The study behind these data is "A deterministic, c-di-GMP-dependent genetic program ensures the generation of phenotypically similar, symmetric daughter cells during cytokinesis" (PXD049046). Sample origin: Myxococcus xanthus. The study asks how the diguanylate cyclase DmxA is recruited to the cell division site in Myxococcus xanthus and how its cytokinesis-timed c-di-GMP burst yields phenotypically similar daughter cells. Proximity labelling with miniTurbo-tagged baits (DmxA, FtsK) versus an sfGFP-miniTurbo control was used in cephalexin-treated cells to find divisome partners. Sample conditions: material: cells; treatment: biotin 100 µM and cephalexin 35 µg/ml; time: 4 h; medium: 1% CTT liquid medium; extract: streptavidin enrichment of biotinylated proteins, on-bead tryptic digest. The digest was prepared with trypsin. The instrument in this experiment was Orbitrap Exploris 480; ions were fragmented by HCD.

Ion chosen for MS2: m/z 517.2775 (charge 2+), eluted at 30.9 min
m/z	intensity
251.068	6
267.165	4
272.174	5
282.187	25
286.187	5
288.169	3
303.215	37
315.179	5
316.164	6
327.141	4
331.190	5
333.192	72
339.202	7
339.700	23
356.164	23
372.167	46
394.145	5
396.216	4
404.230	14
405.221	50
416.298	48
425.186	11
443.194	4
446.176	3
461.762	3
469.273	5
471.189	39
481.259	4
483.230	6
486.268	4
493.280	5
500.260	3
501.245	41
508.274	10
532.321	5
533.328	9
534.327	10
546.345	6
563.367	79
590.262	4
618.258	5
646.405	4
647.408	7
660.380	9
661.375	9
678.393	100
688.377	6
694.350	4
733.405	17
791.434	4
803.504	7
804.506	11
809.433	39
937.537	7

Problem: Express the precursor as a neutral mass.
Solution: M = (m/z − 1.00728) × 2 = 1032.540 Da.

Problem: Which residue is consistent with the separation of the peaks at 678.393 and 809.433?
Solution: The spacing comes out at 131.040. That corresponds to methionine (M), residue mass 131.040.

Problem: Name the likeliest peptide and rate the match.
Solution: [Gln->pyro-Glu]-QLMDFLKR (very strong)

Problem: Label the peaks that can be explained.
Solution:
y(4)(2+) 282.187
y(2)-NH3 286.187
y(2) 303.215
y(5)-NH3(2+) 331.190
y(5)(2+) 339.700
b(3) 356.164
internal MDF 394.145
y(6)-H2O(2+) 396.216
y(6)(2+) 405.221
y(3) 416.298
a(4) 443.194
y(7)(2+) 461.762
b(4) 471.189
p-H2O(2+) 508.274
y(4)-NH3 546.345
y(4) 563.367
a(5) 590.262
b(5) 618.258
y(5)-H2O 660.380
y(5) 678.393
y(6) 809.433